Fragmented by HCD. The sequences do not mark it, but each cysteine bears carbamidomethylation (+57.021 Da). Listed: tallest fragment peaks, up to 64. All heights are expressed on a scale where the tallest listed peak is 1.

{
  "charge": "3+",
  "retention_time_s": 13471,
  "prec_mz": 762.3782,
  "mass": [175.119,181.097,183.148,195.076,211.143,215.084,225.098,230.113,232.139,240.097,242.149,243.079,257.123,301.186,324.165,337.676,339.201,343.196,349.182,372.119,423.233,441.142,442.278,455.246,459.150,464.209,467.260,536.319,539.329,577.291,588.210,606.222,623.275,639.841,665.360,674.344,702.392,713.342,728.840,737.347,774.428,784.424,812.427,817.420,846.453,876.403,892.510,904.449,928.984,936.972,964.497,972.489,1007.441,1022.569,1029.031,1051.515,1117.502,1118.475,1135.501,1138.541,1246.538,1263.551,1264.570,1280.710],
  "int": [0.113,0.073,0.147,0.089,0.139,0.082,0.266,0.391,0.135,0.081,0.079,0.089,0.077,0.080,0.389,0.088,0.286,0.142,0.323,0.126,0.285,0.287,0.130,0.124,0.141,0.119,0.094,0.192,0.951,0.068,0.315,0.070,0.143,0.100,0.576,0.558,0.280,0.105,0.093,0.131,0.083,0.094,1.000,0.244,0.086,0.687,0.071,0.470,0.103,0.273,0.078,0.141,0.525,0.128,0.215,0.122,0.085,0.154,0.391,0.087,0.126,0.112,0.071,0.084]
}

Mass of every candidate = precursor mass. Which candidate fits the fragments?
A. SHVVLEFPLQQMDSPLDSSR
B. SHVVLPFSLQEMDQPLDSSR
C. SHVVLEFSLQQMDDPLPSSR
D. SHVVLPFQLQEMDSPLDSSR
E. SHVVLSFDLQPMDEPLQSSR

SHVVLEFPLQQMDSPLDSSR, labeled A.

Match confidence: 99%
Peak identities:
b7	812.427
y8	876.403
b6	665.360
y6	674.344
y9	1007.441
y10	1135.501
b3	324.165
y3	349.182
int PLQ	339.201
b4	423.233
b2	225.098
b5	536.319
y10-NH3	1118.475
int PL-CO	183.148
y11-H2O 2+	623.275
int PL	211.143
y13 2+	737.347
b9	1022.569
y11-NH3	1246.538
b8 2+	455.246
y4	464.209
y1	175.119
y11	1263.551
b11 2+	639.841
int PLQQ	467.260
y13-NH3 2+	728.840
y6 2+	337.676
int LQ	242.149
int QQ	257.123
y5	577.291